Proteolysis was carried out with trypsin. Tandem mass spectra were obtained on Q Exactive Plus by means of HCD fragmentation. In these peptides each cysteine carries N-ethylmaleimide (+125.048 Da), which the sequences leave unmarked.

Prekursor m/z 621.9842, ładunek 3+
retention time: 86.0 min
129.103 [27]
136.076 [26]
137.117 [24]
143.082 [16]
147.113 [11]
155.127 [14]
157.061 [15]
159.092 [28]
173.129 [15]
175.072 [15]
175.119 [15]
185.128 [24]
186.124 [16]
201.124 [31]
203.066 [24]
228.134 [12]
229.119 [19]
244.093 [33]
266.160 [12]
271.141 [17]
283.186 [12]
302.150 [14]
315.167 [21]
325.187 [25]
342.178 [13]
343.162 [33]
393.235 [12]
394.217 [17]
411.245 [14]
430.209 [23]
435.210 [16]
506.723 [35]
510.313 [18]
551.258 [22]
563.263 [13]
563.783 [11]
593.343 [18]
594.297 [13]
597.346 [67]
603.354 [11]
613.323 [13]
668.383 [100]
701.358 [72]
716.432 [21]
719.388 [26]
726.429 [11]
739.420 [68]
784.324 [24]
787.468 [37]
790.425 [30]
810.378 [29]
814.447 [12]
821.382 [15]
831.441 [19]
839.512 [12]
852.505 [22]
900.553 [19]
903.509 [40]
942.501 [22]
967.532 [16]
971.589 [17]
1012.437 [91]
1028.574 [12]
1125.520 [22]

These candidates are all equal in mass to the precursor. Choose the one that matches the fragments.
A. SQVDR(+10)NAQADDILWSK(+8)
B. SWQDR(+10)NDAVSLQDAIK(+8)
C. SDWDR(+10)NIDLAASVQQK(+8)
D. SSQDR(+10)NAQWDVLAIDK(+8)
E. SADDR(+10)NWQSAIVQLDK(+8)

Option C, SDWDR(+10)NIDLAASVQQK(+8). b and y ions matched to peaks: 2 for A, 1 for B, 16 for C, 3 for D and 1 for E.

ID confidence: 0.99
Peaks accounted for: 155.13: y1; 283.19: y2; 411.25: y3; 510.31: y4; 597.35: y5; 668.38: y6; 739.42: y7; 852.51: y8; 967.53: y9; 831.44: y14²⁺; 203.07: b2; 784.32: b6; 1012.44: b8; 506.72: b8²⁺; 1125.52: b9; 563.26: b9²⁺; 137.12: y1-H2O; 266.16: y2-NH3; 393.24: y3-H2O; 394.22: y3-NH3; 175.07: a2; 143.08: internal AA; 185.13: internal LA; 201.12: internal ID-CO; 228.13: internal NI; 229.12: internal ID; 315.17: internal SVQ; 343.16: internal NID; 159.09: Imm-W